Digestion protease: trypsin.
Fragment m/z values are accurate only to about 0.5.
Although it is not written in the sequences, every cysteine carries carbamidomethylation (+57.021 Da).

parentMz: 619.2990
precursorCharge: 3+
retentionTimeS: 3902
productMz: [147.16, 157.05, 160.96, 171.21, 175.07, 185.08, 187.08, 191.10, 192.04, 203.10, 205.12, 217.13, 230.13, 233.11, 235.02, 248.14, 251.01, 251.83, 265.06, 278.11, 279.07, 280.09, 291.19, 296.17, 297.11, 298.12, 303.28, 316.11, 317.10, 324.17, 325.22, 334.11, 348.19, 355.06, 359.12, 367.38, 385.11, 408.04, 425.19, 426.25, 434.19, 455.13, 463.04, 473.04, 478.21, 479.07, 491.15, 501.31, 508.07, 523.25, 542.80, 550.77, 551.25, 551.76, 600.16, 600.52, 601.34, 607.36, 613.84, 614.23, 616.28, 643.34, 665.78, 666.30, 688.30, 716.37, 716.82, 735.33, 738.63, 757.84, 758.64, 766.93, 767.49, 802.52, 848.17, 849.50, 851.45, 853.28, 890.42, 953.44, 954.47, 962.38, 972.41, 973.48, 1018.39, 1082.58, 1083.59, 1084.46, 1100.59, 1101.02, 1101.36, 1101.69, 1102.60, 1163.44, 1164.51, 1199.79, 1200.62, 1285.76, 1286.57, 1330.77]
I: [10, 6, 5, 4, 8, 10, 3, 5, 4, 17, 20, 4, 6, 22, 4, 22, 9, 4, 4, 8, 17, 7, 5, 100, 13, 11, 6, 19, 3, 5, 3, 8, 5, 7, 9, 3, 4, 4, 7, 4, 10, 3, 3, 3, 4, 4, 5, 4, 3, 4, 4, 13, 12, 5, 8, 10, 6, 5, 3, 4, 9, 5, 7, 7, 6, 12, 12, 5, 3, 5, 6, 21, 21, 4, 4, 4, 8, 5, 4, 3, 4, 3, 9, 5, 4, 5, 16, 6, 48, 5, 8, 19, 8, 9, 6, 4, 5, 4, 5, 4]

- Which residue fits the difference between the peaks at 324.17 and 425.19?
  A gap of 101.02 fits threonine (T), residue mass 101.05.

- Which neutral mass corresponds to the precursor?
  A neutral mass of 1854.875 Da follows from (m/z − 1.00728) × 3.

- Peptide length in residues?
  It has 15 residues.

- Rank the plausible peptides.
  CYTTMVPLRYHGETK, confident

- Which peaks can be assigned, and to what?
  296.17 [a2], 1100.59 [y9], 248.14 [y2], 766.93 [y13(2+)], 1083.59 [y9-17], 550.77 [y9(2+)], 716.82 [y12(2+)], 600.52 [y10(2+)], 434.19 [y4], 147.16 [y1], 359.12 [y3-18], 425.19 [b3], 1084.46 [y9-17 M+1], 230.13 [y2-18], 324.17 [b2], 853.28 [b7], 643.34 [b10(2+)], 1330.77 [y11], 1199.79 [y10], 1285.76 [b10], 890.42 [y7]

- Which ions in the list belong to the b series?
  b2, b3, b7 and b10.